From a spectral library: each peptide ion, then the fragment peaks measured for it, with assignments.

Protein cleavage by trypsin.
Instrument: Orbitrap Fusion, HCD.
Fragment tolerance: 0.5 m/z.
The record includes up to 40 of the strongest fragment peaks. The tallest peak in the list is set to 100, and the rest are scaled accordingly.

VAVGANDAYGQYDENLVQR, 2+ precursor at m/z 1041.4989
> 129.1 (rel. int. 19)
> 171.1 (rel. int. 30) (b2)
> 175.1 (rel. int. 38) (y1)
> 228.1 (rel. int. 21)
> 299.1 (rel. int. 36)
> 301.1 (rel. int. 19)
> 303.2 (rel. int. 41) (y2)
> 402.3 (rel. int. 31) (y3)
> 511.2 (rel. int. 20)
> 556.3 (rel. int. 23)
> 582.2 (rel. int. 22)
> 629.4 (rel. int. 25) (y5)
> 758.3 (rel. int. 28) (y6)
> 807.4 (rel. int. 27)
> 873.4 (rel. int. 36) (y7)
> 874.4 (rel. int. 26)
> 897.1 (rel. int. 18)
> 960.2 (rel. int. 22)
> 977.5 (rel. int. 65)
> 978.4 (rel. int. 30)
> 1036.5 (rel. int. 48) (y8)
> 1037.4 (rel. int. 52)
> 1038.5 (rel. int. 18)
> 1043.5 (rel. int. 18)
> 1164.5 (rel. int. 27) (y9)
> 1165.5 (rel. int. 18) (y9 13C)
> 1221.5 (rel. int. 100) (y10)
> 1222.5 (rel. int. 94) (y10 13C)
> 1251.6 (rel. int. 39)
> 1252.6 (rel. int. 37)
> 1278.3 (rel. int. 85)
> 1279.1 (rel. int. 57)
> 1331.7 (rel. int. 39)
> 1332.7 (rel. int. 29)
> 1384.6 (rel. int. 60) (y11)
> 1385.6 (rel. int. 57) (y11 13C)
> 1455.6 (rel. int. 38) (y12)
> 1456.6 (rel. int. 26) (y12 13C)
> 1570.6 (rel. int. 18) (y13)
> 1571.6 (rel. int. 19) (y13 13C)
Assignment confidence: 0.99